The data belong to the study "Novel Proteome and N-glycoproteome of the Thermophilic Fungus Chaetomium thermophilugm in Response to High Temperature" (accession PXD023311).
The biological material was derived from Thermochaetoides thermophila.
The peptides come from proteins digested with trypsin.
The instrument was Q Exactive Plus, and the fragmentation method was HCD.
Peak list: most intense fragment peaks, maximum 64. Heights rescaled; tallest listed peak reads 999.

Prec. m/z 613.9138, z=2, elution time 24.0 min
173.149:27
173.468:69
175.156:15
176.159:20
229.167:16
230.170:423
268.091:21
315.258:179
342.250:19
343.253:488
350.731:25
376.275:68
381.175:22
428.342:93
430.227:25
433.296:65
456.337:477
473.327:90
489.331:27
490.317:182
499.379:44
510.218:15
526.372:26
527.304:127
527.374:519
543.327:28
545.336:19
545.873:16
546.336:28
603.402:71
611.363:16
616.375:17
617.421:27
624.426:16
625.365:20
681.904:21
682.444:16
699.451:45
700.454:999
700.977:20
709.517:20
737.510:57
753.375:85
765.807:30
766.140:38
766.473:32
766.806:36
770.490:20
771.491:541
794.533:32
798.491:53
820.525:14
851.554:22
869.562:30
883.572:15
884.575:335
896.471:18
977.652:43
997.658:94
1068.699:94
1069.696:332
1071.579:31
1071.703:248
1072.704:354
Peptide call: [+229.1629]-LIAPLGGK[+229.1629] [very high, 99%]
Modified residues: a TMT 6/10/11-plex tag on the N-terminus and a TMT 6/10/11-plex tag on K8; Calculated mass: 1225.8164 Da; Precursor error: -2.7 ppm; Explained intensity: 66%; Bonds covered: 7 of 7; Residues the ladder does not order: none
Fragment matches: cleaved tag = 230.17, a1 = 315.26, b1 = 343.25, y5^2+ = 350.73, y1 = 376.28, a2 = 428.34, y2 = 433.30, b2 = 456.34, y3 = 490.32, a3 = 499.38, b3 = 527.37, y4 = 603.40, b4 = 624.43, y5 = 700.45, a5 = 709.52, b5 = 737.51, y6 = 771.49, b6 = 794.53, b7 = 851.55, y7 = 884.58